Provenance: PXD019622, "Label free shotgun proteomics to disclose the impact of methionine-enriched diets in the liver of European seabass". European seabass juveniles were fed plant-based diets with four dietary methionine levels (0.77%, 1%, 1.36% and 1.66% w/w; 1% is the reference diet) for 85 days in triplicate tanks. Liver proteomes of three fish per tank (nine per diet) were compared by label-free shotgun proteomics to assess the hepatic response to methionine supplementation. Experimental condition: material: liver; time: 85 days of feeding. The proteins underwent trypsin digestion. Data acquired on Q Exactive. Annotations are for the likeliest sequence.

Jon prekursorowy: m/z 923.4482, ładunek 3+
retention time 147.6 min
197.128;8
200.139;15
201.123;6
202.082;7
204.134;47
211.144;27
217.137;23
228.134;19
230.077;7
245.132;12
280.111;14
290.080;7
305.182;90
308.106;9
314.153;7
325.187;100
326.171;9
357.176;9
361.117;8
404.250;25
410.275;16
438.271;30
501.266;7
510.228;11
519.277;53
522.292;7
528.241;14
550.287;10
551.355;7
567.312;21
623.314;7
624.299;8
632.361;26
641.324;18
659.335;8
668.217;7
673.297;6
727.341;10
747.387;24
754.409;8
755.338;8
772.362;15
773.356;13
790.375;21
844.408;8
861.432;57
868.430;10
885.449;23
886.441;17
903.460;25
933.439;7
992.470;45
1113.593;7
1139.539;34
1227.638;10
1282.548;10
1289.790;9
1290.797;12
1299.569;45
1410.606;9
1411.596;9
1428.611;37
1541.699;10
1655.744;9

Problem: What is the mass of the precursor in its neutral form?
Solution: The expression (m/z − 1.00728) × 3 evaluates to 2767.323 Da.

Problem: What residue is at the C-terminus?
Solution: That is lysine (K).

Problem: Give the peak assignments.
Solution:
y2: 204.134
y3: 305.182
y4: 404.250
y5: 519.277
y6: 632.361
y7: 747.387
y8: 861.432
y9: 992.470
y10: 1139.539
y11: 1299.569
y12: 1428.611
y13: 1541.699
y14: 1655.744
y16^2: 933.439
b2: 245.132
b8: 790.375
b9: 903.460
b11: 1113.593
b12: 1227.638
y5-H2O: 501.266
y8-NH3: 844.408
y11-NH3: 1282.548
y12-H2O: 1410.606
y12-NH3: 1411.596
b3-H2O: 314.153
b7-H2O: 673.297
b8-H2O: 772.362
b8-NH3: 773.356
b9-H2O: 885.449
b9-NH3: 886.441
a2: 217.137
int. LN-CO: 200.139
int. VT: 201.123
int. NS: 202.082
int. LP: 211.144
int. LN: 228.134
int. ND: 230.077
int. C(cam)F-CO: 280.111
int. EC(cam): 290.080
int. C(cam)F: 308.106
int. PLN: 325.187
int. NIE: 357.176
int. MND: 361.117
int. LPLN: 438.271
int. PLNIE: 567.312
int. PLNIEC(cam): 727.341

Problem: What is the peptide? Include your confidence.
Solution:
* LMSANSSVLPLNIEC(cam)FMNDIDVTGK, secure